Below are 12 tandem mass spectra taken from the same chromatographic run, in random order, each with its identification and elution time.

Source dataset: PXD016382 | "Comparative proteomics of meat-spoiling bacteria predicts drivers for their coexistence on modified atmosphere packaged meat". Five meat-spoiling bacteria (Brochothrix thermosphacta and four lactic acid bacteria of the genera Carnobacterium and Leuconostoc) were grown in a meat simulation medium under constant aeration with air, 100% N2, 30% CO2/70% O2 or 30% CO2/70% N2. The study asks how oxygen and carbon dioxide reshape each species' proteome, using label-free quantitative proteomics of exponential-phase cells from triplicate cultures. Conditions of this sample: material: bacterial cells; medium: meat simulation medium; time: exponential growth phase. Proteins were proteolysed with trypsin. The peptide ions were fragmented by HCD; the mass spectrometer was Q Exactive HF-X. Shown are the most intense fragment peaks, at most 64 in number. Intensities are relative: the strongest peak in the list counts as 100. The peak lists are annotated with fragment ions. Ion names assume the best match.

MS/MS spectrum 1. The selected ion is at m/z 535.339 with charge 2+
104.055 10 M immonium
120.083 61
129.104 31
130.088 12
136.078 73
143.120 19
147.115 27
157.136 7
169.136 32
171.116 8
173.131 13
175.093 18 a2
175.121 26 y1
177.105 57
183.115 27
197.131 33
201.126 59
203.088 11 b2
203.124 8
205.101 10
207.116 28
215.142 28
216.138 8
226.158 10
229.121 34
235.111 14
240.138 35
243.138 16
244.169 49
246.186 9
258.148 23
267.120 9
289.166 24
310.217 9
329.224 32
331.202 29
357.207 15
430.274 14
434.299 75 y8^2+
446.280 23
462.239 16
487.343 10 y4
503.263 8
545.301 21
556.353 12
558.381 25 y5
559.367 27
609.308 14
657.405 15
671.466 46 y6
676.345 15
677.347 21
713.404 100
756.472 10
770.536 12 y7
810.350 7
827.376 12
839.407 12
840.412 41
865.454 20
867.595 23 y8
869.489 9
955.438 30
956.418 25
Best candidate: MAPVIAALKR
Confidence in the match: 0.99
Probably co-isolated: IDYMDVSPK (2+), giving y1 147.115, b2 229.121, y2 244.169, y3 331.202, y4 430.274, y5 545.301, y6 676.345, y7 839.407
Eluted at 41.8 min

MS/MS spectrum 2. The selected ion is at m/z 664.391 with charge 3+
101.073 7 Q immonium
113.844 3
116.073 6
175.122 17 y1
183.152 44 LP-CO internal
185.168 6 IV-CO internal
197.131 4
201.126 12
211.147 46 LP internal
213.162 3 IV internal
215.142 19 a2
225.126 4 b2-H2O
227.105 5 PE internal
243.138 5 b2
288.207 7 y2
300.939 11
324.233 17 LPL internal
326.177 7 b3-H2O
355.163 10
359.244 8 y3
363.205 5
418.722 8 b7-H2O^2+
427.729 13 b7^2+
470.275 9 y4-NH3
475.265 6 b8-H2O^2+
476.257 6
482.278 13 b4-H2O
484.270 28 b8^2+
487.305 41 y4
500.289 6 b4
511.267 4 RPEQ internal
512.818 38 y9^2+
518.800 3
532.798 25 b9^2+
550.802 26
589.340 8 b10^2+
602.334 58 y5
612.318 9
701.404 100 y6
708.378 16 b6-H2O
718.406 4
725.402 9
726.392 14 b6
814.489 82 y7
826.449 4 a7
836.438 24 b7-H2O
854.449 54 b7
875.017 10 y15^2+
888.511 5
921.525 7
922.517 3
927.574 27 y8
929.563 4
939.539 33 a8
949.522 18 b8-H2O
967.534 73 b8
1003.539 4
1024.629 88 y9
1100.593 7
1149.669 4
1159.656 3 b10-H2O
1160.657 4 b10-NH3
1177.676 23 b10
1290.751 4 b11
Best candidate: EITRPEQLPLIVDQAIR
Confidence in the match: 0.99
Eluted at 55.4 min

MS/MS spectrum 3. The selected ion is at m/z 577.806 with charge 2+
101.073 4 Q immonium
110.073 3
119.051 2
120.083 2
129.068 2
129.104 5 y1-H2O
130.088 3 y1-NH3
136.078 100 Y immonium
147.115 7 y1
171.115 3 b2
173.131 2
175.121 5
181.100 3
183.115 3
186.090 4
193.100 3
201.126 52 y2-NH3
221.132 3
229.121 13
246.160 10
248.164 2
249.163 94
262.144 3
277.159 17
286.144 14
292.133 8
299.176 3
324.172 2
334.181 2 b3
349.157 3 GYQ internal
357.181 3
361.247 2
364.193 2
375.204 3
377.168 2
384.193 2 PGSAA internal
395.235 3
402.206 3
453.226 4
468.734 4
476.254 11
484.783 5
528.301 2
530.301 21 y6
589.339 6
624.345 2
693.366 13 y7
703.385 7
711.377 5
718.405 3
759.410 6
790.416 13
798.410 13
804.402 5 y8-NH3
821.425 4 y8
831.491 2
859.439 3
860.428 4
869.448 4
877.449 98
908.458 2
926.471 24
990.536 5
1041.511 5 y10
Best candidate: LGYQYPGSAAK
Confidence in the match: 0.90
Probably co-isolated: YISSNLTEAR (2+), giving y1 175.121, y2 246.160, b2 277.159, b3 364.193, y3 375.204, y4 476.254, y5 589.339, y6 703.385, y7 790.416, y8 877.449, y9 990.536
Eluted at 34.8 min

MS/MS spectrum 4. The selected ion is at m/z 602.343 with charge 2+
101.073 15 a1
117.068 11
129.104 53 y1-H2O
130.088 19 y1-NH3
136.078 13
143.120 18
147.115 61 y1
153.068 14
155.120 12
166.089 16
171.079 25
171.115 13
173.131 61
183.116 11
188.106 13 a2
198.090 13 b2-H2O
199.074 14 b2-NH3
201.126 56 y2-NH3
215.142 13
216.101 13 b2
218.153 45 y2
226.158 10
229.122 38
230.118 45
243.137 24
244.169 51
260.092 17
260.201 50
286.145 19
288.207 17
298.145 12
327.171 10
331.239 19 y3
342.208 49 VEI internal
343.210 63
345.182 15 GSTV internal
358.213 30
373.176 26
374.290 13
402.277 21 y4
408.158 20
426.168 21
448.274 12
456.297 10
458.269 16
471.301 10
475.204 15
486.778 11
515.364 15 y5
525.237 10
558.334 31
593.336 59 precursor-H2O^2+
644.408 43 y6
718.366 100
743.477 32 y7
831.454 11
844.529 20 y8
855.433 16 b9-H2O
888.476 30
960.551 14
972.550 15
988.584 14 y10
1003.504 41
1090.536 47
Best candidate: QSGSTVEIAIAK
Confidence in the match: 0.99
Eluted at 39.8 min

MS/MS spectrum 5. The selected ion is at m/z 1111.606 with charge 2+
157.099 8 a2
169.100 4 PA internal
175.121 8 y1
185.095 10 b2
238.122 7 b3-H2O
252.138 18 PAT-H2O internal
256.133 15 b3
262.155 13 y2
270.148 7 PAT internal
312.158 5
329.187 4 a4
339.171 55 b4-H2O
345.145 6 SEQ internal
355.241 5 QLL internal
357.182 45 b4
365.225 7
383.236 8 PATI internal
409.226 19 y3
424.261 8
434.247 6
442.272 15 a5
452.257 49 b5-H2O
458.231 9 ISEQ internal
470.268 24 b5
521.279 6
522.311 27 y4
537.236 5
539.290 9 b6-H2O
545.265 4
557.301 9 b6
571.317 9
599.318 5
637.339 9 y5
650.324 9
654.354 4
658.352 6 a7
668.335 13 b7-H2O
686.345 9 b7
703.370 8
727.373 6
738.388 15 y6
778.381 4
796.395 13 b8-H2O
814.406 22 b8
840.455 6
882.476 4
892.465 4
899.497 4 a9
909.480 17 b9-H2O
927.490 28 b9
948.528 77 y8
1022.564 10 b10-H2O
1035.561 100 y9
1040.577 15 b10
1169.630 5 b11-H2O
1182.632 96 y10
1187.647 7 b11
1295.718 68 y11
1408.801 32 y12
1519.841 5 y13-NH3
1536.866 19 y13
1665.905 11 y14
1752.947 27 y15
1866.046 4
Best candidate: SPATISEQLLFSPITDIFSR
Confidence in the match: 0.99
Eluted at 69.3 min

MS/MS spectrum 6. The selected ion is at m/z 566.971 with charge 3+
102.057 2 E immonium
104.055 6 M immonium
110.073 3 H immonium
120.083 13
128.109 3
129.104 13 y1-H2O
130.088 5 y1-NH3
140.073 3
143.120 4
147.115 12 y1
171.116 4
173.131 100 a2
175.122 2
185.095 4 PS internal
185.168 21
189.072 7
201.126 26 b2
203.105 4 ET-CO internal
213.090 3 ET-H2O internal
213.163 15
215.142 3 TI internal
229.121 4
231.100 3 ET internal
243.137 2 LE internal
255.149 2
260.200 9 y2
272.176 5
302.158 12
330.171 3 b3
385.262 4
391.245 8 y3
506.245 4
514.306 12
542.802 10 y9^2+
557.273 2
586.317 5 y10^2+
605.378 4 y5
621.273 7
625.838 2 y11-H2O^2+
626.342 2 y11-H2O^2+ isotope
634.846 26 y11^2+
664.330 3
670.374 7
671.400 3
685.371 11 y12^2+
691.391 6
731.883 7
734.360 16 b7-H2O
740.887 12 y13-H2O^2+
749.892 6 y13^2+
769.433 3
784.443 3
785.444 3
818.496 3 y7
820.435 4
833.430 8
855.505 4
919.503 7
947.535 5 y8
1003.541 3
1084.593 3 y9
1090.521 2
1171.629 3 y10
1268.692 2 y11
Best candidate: SLETPSHENVTIMLK
Confidence in the match: 0.99
Probably co-isolated: MGLVLDM[Oxidation]SPR (2+), giving y1 175.122, b2 189.072, y2 272.176, b3 302.158, y4 506.245, y5 621.273, y7 833.430, y9 1003.541
Eluted at 44.3 min

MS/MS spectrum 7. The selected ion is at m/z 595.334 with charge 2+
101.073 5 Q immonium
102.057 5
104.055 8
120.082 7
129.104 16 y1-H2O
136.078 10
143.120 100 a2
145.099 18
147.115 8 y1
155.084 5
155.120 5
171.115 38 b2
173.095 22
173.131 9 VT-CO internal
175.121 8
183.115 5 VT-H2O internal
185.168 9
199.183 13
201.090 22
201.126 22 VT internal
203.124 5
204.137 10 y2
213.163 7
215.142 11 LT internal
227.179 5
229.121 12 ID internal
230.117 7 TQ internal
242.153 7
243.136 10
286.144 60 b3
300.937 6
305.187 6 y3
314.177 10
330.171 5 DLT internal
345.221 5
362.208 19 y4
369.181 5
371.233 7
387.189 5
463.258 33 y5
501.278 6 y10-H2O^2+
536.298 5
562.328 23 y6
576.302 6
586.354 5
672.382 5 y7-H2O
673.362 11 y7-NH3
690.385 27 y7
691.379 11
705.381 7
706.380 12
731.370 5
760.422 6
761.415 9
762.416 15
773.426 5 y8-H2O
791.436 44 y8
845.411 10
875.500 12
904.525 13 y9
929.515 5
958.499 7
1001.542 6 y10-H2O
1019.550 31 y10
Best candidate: GIDLTQVTGTGK
Confidence in the match: 0.99
Eluted at 43.7 min

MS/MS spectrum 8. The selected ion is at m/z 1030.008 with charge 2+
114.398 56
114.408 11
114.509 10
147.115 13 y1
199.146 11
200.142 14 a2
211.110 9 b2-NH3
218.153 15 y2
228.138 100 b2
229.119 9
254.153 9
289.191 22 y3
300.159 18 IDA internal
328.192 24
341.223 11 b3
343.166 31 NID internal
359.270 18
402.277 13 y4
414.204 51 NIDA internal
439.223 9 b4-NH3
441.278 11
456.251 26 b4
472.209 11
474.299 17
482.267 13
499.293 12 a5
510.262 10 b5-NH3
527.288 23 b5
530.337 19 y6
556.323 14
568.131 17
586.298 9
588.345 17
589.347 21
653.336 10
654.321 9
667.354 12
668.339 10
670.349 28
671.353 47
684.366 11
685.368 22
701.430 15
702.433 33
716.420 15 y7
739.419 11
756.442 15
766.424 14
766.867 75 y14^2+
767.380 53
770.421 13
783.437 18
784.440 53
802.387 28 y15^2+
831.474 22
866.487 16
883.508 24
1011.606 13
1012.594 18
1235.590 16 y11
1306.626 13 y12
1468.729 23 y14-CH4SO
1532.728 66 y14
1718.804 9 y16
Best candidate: LNIDAPEANM[Oxidation]EEWGALAAK
Confidence in the match: 0.99
Eluted at 52.2 min

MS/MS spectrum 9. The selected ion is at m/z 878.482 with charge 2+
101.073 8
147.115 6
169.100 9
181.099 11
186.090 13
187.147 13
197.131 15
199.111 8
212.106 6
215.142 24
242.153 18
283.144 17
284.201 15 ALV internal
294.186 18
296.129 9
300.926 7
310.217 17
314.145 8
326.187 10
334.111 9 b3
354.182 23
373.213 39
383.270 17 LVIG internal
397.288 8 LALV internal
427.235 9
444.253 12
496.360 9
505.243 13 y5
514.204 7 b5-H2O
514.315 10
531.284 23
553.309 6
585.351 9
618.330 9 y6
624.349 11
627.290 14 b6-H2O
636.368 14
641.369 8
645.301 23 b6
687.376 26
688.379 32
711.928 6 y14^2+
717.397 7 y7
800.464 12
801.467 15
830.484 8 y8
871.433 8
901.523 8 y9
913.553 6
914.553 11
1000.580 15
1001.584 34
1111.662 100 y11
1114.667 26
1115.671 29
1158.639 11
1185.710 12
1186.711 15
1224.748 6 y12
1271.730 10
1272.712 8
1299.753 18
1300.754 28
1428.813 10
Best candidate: SMDPTLPLALVIGSEGR
Confidence in the match: 0.99
Probably co-isolated: ITLQNALSLIGVSAPEK (2+), giving y1 147.115, b2 215.142, y3 373.213, y4 444.253, y5 531.284, b6 641.369, y7 687.376, y8 800.464, y9 913.553, y10 1000.580
Eluted at 64.8 min

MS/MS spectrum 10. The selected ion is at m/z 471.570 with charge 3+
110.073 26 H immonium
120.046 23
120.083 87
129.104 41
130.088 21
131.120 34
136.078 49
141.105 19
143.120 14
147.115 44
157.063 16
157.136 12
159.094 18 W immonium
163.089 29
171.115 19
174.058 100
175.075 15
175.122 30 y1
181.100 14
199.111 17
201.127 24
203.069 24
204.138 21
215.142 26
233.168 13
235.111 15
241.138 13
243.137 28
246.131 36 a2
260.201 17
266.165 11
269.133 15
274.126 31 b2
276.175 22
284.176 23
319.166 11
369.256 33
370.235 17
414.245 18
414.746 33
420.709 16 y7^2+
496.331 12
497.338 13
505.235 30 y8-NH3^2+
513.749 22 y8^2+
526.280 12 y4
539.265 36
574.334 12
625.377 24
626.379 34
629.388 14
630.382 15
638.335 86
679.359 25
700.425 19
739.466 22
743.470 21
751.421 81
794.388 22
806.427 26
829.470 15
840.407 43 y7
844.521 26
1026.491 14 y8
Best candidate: LC[Carbamidomethyl]LWGEQHVDR
Confidence in the match: 0.99
Eluted at 42.7 min

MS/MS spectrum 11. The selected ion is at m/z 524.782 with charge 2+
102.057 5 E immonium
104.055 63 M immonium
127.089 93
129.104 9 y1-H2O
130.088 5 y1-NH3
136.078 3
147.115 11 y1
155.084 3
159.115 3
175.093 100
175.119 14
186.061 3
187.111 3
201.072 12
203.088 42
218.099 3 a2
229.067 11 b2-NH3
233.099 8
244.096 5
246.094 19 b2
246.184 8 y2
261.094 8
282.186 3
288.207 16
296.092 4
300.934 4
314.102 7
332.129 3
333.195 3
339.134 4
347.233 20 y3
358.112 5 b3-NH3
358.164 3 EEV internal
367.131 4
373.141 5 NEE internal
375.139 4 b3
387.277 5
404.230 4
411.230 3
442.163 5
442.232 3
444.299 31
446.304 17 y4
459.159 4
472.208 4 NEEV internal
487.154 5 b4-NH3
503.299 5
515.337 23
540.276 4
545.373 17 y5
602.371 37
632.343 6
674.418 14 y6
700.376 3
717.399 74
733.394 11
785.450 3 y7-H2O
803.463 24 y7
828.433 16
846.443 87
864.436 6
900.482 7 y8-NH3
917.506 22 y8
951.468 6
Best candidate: MNEEVVTVK
Confidence in the match: 0.90
Probably co-isolated: VSMTEVAGTR (2+), giving b2 187.111, y3 333.195, y4 404.230, y5 503.299, y6 632.343, y7 733.394, y8 864.436, y9 951.468
Eluted at 34.7 min

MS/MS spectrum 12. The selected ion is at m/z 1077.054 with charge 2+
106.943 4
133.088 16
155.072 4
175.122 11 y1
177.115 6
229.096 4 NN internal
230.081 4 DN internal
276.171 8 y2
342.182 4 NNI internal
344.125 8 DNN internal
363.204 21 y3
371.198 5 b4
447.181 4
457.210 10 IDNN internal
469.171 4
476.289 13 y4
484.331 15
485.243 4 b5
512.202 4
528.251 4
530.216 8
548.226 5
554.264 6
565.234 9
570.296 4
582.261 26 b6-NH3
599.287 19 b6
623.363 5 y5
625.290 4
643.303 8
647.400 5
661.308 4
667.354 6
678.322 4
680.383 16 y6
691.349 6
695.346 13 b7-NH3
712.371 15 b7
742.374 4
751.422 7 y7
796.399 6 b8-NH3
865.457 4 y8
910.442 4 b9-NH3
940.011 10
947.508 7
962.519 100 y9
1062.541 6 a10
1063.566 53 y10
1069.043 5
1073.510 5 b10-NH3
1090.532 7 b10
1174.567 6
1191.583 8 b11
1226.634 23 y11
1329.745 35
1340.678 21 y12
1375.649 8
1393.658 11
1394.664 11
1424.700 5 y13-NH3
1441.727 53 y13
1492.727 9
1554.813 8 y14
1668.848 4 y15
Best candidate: AAIDNNITNYTPNAGFLSTR
Confidence in the match: 0.99
Eluted at 52.5 min